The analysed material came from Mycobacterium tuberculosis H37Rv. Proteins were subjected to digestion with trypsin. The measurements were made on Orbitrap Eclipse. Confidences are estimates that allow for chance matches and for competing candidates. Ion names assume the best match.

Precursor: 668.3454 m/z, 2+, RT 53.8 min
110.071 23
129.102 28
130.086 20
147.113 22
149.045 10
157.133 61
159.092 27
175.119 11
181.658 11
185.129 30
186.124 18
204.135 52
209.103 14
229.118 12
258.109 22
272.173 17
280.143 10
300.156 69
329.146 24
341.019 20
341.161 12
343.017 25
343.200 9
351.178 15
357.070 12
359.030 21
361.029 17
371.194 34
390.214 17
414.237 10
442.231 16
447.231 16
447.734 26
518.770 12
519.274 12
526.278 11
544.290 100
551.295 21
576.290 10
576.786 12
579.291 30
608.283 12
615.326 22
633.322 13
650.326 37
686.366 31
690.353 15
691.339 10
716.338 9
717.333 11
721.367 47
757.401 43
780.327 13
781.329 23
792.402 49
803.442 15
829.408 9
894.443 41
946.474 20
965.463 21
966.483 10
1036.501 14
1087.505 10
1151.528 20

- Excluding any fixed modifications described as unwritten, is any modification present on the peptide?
  Nope.

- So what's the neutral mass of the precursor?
  Computed: 1334.676 Da. Method: (m/z − 1.00728) × 2.

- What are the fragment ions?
  110.071 immonium H | 129.102 y(1)-H2O | 130.086 y(1)-NH3 | 147.113 y(1) | 157.133 a(2) | 159.092 immonium W | 185.129 b(2) | 186.124 y(2)-H2O | 204.135 y(2) | 209.103 int. AH | 229.118 int. LD | 258.109 int. DAA | 280.143 int. AAH | 300.156 b(3) | 341.161 int. PGW | 343.200 a(4) | 351.178 int. AAHA | 371.194 b(4) | 390.214 y(3) | 414.237 a(5) | 442.231 b(5) | 447.231 y(4) | 447.734 y(9) 2+ | 518.770 y(11) 2+ | 519.274 y(11) 2+ isotope | 544.290 y(5) | 551.295 a(6) | 576.290 y(12) 2+ | 576.786 y(12) 2+ isotope | 579.291 b(6) | 615.326 y(6) | 650.326 b(7) | 686.366 y(7) | 721.367 b(8) | 757.401 y(8) | 792.402 b(9) | 946.474 b(11)

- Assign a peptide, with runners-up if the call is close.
  ALDAAHAAAPGWGK
Assignment confidence: 99%

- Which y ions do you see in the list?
  y1, y2, y3, y4, y5, y6, y7, y8, y9, y11 and y12.

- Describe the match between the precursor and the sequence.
  +2.3 ppm, based on a calculated m/z of 668.3438.

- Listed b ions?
  b2, b3, b4, b5, b6, b7, b8, b9 and b11.

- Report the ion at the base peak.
  The ion at m/z 544.290 is y(5), corresponding to the last 5 residues (PGWGK), charge 1+.